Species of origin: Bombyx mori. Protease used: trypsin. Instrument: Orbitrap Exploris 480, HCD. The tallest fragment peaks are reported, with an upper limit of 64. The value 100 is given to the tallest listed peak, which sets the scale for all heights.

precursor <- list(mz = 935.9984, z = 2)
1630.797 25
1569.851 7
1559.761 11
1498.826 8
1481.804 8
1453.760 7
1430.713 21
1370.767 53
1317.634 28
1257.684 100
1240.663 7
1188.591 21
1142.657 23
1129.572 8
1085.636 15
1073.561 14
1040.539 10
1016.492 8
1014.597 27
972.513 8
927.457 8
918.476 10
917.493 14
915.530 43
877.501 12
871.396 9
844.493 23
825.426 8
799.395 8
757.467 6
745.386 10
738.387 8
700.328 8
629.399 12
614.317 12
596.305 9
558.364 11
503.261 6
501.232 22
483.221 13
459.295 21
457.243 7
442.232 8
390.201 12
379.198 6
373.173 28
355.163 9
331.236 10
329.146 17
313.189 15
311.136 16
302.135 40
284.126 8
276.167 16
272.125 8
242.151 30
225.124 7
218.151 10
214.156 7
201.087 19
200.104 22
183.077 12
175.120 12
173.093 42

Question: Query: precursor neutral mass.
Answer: It is 1869.982 Da, since (m/z − 1.00728) × 2 gives that value.

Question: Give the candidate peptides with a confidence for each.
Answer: TAEAQLDGAVASQAVQLAK (very high, 99%)

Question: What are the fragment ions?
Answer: 218.151 = y2, 331.236 = y3, 459.295 = y4, 558.364 = y5, 629.399 = y6, 844.493 = y8, 915.530 = y9, 1014.597 = y10, 1085.636 = y11, 1142.657 = y12, 1257.684 = y13, 1370.767 = y14, 1498.826 = y15, 173.093 = b2, 302.135 = b3, 373.173 = b4, 501.232 = b5, 614.317 = b6, 1240.663 = y13-NH3, 1481.804 = y15-NH3, 284.126 = b3-H2O, 355.163 = b4-H2O, 483.221 = b5-H2O, 596.305 = b6-H2O, 183.077 = int. AE-H2O, 200.104 = int. AQ, 201.087 = int. AE, 272.125 = int. AEA, 311.136 = int. EAQ-H2O, 329.146 = int. EAQ
Apparently also in the isolation window: LQAELEDTNIELEAQR (2+, m/z 936.47): 175.120 = y1, 242.151 = b2, 313.189 = b3, 442.232 = b4, 503.261 = y4, 745.386 = y6, 972.513 = y8, 1073.561 = y9, 1188.591 = y10, 1317.634 = y11, 1430.713 = y12, 1559.761 = y13, 1630.797 = y14